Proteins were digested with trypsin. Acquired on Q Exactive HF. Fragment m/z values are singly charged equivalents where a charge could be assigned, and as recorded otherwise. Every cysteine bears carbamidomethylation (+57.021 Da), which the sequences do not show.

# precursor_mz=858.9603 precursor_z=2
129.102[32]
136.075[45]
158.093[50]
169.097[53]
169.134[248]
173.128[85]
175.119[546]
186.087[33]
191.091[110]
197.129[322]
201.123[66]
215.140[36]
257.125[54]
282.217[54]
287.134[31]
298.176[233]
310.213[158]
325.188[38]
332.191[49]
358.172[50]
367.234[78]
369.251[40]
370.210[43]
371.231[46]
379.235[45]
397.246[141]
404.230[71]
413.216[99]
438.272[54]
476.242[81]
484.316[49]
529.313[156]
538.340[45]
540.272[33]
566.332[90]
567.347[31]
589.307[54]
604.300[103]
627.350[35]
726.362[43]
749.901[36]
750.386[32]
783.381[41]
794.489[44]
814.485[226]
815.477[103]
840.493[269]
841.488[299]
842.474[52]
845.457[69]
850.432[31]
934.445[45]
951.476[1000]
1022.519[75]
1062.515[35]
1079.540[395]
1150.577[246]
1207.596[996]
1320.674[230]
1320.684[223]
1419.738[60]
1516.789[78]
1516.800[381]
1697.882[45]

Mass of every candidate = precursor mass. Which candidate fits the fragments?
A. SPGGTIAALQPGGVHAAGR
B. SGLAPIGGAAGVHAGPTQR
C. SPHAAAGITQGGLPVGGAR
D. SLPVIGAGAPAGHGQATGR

SLPVIGAGAPAGHGQATGR, labeled D. Compare the matched b and y ions: 1 for A, 2 for B, 2 for C and 20 for D.

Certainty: 0.99
Annotated peaks: 175.119 y_1; 404.230 y_4; 589.307 y_6; 726.362 y_7; 783.381 y_8; 951.476 y_10; 476.242 y_10++; 1022.519 y_11; 1079.540 y_12; 540.272 y_12++; 1150.577 y_13; 1207.596 y_14; 604.300 y_14++; 1320.674 y_15; 1419.738 y_16; 1516.800 y_17; 201.123 b_2; 298.176 b_3; 397.246 b_4; 567.347 b_6; 158.093 y_1-NH3; 934.445 y_10-NH3; 1062.515 y_12-NH3; 749.901 y_17-H2O++; 750.386 y_17-NH3++; 379.235 b_4-H2O; 173.128 a_2; 369.251 a_4; 169.097 int AP; 169.134 int PV-CO; 186.087 int GQ; 197.129 int PV; 257.125 int GQA; 310.213 int LPV; 358.172 int GQAT; 367.234 int PVIG; 438.272 int PVIGA